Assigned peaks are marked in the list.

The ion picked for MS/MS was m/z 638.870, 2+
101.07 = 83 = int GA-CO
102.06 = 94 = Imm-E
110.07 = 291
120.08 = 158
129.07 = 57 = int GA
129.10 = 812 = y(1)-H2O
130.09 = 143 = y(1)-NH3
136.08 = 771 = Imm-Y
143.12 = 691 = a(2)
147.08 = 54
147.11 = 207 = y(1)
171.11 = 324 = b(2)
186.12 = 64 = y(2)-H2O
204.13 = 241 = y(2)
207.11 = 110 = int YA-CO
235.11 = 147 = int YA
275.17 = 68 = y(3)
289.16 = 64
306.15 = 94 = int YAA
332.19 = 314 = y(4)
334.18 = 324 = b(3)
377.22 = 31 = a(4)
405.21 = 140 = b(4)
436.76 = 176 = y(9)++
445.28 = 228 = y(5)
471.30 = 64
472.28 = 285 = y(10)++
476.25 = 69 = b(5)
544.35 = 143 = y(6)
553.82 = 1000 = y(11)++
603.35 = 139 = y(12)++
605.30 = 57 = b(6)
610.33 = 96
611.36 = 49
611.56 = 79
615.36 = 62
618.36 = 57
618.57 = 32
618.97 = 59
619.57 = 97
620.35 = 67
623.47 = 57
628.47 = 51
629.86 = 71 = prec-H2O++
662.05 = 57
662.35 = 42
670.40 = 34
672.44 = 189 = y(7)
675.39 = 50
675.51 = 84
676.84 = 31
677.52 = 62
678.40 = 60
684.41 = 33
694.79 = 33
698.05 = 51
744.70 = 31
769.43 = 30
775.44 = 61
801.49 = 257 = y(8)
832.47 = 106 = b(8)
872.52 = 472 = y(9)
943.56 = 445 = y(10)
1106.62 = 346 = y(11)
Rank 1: AVYAAEKVIGAGK [99%]
Modifications: none
Formula: C58H97N15O17
Theoretical neutral mass: 1275.7187 Da
Source protein: Cysteine and glycine-rich protein 1 (CSRP1, P21291)
Location: 125-137
Observed mass: 1275.725 Da

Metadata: This sample is of Homo sapiens origin. Sample conditions: material: glioblastoma cell line cells. Fragmentation mode: HCD.